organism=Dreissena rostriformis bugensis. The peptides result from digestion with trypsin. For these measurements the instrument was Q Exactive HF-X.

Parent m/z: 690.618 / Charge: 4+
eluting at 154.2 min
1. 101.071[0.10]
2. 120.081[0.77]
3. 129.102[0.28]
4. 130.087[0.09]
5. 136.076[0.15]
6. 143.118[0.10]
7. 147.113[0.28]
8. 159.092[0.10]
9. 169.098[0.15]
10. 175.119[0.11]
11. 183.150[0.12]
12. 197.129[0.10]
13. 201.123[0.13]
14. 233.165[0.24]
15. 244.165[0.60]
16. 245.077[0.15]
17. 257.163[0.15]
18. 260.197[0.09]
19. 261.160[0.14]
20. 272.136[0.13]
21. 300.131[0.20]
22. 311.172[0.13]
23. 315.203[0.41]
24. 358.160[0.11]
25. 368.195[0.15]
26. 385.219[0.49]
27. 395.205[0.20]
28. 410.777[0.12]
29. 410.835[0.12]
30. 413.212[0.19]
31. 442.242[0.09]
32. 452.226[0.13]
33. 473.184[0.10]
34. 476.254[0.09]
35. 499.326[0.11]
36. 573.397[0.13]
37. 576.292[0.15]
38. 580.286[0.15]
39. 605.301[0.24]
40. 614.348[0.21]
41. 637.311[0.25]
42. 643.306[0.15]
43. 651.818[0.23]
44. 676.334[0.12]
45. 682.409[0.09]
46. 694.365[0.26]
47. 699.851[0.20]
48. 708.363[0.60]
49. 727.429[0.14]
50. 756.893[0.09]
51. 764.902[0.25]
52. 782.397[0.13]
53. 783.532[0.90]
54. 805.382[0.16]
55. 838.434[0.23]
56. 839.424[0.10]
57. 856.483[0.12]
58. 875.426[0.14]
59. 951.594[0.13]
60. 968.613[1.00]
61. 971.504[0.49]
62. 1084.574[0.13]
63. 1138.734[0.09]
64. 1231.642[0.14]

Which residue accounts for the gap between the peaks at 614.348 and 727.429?
The two peaks differ by 113.081; this matches leucine or isoleucine (L/I), residue mass 113.084.

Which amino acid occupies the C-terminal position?
Lysine, written K.

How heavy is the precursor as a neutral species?
Neutral mass: 2758.443 Da; formula: (m/z − 1.00728) × 4.

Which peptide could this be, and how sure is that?
1. KAFEEAEKNSPAIIFIDELDAIAPK, probability 99%

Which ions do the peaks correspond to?
147.113,y1
244.165,y2
315.203,y3
499.326,y5
614.348,y6
727.429,y7
856.483,y8
971.504,y9
1084.574,y10
1231.642,y11
476.254,b4
605.301,b5
676.334,b6
805.382,b7
651.818,b12^2+
708.363,b13^2+
764.902,b14^2+
838.434,b15^2+
839.424,b23^3+
129.102,y1-H2O
130.087,y1-NH3
643.306,b12-NH3^2+
699.851,b13-NH3^2+
169.098,int. PA
233.165,int. IF-CO
245.077,int. DE
261.160,int. IF
358.160,int. IDE
473.184,int. DELD
120.081,imm. F

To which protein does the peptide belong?
ATPase AAA-type core domain-containing protein (DPMN_084468, A0A9D4BJE8, Dreissena polymorpha), residues 14 to 38.